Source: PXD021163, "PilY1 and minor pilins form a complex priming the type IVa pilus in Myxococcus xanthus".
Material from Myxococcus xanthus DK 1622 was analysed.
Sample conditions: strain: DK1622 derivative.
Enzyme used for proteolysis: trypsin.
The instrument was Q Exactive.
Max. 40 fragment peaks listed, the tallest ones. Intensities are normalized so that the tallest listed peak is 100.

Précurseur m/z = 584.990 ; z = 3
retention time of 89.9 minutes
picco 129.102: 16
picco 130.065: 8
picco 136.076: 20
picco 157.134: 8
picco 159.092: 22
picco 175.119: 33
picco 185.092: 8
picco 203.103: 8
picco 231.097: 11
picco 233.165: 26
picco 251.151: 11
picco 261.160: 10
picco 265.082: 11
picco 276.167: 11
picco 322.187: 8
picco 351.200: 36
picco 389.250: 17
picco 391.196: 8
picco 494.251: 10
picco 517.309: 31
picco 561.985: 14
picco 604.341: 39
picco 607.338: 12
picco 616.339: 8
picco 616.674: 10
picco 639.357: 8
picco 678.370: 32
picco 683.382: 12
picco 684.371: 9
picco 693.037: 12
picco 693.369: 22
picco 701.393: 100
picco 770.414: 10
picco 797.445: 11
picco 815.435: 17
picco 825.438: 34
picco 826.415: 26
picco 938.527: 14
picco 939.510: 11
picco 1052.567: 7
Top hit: WAVHLAFLNPSQLTR - firm
Mods: none | Share of listed intensity explained: 71% | Backbone bonds with an ion: 11 of 14 | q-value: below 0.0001 | Organism: Myxococcus xanthus | Observed mass: 1751.948 Da | Order not shown by the fragments: W1-H4
Fragment annotation:
159.092 W immonium
175.119 y1
185.092 int. PS
233.165 int. FL-CO
251.151 int. HL
261.160 int. FL
276.167 y2
322.187 int. HLA
351.200 y6++
389.250 y3
494.251 b4
517.309 y4
604.341 y5
607.338 b5
678.370 b6
683.382 y6-H2O
684.371 y6-NH3
701.393 y6
797.445 a7
815.435 y7
825.438 b7
938.527 b8
1052.567 b9